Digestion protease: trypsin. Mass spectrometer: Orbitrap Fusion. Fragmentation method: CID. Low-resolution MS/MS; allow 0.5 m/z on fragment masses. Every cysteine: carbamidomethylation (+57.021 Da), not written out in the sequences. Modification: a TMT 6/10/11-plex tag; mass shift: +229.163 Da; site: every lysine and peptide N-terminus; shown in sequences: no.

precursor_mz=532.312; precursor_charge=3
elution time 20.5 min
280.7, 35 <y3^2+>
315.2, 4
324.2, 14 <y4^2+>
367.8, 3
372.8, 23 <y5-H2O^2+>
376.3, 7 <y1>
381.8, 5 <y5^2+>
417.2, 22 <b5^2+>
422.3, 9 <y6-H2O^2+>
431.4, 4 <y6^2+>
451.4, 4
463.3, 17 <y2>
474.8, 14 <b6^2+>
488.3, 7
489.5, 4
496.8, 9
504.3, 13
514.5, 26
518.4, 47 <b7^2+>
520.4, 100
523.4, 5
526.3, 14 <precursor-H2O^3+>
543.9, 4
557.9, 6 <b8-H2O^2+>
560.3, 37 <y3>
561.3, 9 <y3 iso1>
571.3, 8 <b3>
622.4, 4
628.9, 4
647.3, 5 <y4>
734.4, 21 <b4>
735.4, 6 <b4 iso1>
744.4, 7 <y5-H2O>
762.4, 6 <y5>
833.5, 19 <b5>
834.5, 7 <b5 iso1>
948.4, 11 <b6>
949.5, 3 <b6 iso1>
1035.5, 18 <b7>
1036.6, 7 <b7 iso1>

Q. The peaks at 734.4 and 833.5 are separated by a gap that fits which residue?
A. A residue mass of 99.1, that of valine (V), matches the observed gap of 99.1.

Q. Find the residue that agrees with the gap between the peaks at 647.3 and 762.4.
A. Peak-to-peak difference 115.1; matches aspartate (D), residue mass 115.0.

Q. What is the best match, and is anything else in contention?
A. EVIYVDSPSK (secure, 99%)

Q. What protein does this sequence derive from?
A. Elongation factor 4 (lepA, P60787), residues 380 to 389.

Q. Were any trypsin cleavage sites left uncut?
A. None present.

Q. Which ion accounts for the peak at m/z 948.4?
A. The annotation at m/z 948.4 is b6, which stands for the first 6 residues (EVIYVD), charge 1+.